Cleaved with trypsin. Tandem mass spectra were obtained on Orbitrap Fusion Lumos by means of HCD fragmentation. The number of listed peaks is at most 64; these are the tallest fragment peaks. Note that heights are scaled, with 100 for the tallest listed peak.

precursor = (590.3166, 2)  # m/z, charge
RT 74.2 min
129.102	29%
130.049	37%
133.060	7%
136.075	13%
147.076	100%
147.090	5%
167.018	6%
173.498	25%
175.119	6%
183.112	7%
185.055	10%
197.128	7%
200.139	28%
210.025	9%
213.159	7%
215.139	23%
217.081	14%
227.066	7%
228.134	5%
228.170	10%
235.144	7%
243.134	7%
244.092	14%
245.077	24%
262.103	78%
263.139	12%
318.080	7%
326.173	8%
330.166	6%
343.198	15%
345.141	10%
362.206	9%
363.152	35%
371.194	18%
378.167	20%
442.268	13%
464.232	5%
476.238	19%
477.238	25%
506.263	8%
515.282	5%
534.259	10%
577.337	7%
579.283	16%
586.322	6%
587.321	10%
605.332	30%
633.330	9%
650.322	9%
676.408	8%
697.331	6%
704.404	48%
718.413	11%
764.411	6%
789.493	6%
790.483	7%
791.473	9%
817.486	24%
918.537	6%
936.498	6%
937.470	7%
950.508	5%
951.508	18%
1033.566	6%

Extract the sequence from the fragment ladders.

Neutral precursor mass: 1178.619 Da, from m/z 590.3166 at charge 2+.

y ladder as read from the C-terminus, with water plus a proton (19.018) as the base:
y1 147.076: +128.058 = Q
y2 262.103: +115.027 = D
y3 363.152: +101.049 = T
y4 476.238: +113.086 = L/I
From the final y ion to the full peptide (MH+): 703.39 = a stretch that the mass alone does not identify

Starting from a proton (1.007), the b series reads from the N-terminus:
b2 228.170: +227.163 = a gap that may be K + V (this step gives no order)
b3 343.198: +115.028 = D
b4 442.268: +99.070 = V
b5 605.332: +163.064 = Y
b6 704.404: +99.072 = V
b7 817.486: +113.082 = L/I
b8 918.537: +101.051 = T
b9 1033.566: +115.029 = D
(MH+ - H2O) less the final b ion: 128.05 = Q

Putting the steps together: <gap 227.163>DVYVLTDQ. This is not a full sequence. Each L may be isoleucine.

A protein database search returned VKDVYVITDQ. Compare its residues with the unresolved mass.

- VK: calculated 227.163, observed 227.163
Total: 1178.618 Da calculated, 1178.619 Da from the precursor.

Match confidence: 0.99
Peak annotations: 147.08 = y1, 262.10 = y2, 704.40 = b6, 130.05 = y1-NH3, 363.15 = y3, 605.33 = b5, 477.24 = int. DVYV, 817.49 = b7, 245.08 = y2-NH3, 215.14 = int. IT, 378.17 = int. DVY, 476.24 = y4, 343.20 = b3, 217.08 = int. TD, 244.09 = y2-H2O, 442.27 = b4, 136.08 = imm(Y), 263.14 = int. VY, 345.14 = y3-H2O, 228.17 = b2, 587.32 = b5-H2O, 362.21 = int. VYV, 506.26 = int. KDVY, 326.17 = b3-NH3, 676.41 = a6, 235.14 = int. VY-CO, 213.16 = int. VI, 577.34 = a5, 197.13 = int. IT-H2O, 918.54 = b8, 1033.57 = b9, 330.17 = int. ITD, 789.49 = a7